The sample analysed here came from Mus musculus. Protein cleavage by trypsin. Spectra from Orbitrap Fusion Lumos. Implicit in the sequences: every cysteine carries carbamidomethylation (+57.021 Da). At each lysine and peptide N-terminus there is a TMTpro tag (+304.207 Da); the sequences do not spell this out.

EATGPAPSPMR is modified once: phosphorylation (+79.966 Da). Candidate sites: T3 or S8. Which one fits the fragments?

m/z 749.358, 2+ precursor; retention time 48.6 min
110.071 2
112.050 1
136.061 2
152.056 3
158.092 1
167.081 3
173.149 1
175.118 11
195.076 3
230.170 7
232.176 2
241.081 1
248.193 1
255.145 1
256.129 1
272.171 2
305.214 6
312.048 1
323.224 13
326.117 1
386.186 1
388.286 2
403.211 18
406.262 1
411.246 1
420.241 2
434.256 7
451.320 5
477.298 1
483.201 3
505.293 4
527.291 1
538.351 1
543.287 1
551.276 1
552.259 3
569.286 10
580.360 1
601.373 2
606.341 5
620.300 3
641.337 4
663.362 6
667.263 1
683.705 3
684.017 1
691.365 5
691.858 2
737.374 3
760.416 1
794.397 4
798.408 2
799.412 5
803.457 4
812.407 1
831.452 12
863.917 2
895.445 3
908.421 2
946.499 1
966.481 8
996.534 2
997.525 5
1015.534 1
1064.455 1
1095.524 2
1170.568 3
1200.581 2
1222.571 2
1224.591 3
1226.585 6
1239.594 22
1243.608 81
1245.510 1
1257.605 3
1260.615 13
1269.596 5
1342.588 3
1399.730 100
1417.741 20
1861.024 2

Result: site S8, EATGPAPS[+79.9663]PMR. Ion evidence (b3 at 606.341, b4 at 663.362 and b6 at 831.452) fits S8, not T3.

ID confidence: very high
Marked peaks:
158.092 y1-NH3
175.118 y1
256.129 internal TGP
305.214 whole tag
386.186 y3-NH3
403.211 y3
406.262 a1
434.256 b1
477.298 a2
505.293 b2
569.286 y5-H3PO4
606.341 b3
663.362 b4
667.263 y5
737.374 y7-H3PO4
760.416 b5
794.397 y8-H3PO4
803.457 a6
831.452 b6
895.445 y9-H3PO4
966.481 y10-H3PO4
997.525 b8-H3PO4
1064.455 y10